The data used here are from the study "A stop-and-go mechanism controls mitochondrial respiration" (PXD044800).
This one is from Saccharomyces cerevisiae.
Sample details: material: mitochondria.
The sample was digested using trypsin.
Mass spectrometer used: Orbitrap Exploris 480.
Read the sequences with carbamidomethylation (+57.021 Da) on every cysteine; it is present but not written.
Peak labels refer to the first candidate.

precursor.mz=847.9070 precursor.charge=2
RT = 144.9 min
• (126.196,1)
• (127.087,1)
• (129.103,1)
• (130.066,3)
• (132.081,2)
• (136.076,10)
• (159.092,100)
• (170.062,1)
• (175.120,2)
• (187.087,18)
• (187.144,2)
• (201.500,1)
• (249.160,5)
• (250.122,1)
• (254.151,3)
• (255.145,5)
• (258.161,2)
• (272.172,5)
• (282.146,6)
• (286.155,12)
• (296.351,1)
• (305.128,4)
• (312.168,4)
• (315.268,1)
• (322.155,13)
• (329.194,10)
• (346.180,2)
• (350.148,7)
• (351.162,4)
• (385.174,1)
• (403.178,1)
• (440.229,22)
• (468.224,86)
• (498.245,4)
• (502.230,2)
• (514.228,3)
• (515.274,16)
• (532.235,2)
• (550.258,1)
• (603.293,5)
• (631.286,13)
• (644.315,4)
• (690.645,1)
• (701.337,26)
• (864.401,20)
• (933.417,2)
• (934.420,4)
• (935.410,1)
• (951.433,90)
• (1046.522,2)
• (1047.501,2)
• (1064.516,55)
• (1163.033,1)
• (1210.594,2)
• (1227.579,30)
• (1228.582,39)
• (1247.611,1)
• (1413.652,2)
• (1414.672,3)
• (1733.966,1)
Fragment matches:
- 136.08: imm(Y)
- 159.09: imm(W)
- 175.12: y1
- 254.15: a3
- 255.15: y2-NH3
- 258.16: internal VW-CO
- 272.17: y2
- 282.15: b3
- 286.16: internal VW
- 312.17: y3-NH3
- 322.16: internal WY-CO
- 329.19: y3
- 350.15: internal WY
- 440.23: a4
- 468.22: b4
- 498.25: y4-NH3
- 515.27: y4
- 603.29: a5
- 631.29: b5
- 644.32: y5
- 701.34: y6
- 864.40: y7
- 933.42: y8-H2O
- 951.43: y8
- 1064.52: y9
- 1227.58: y10
- 1228.58: y10 isotope
- 1413.65: y11
Hits:
1. (-17.03)-QAVWYISYGEWGPR (fairly high, 90%)
Calculated monoisotopic mass: 1693.7889 Da
Explained intensity: 88%
Bonds covered: 11 of 13
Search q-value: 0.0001
Organism: Saccharomyces cerevisiae
Precursor neutral mass: 1693.799 Da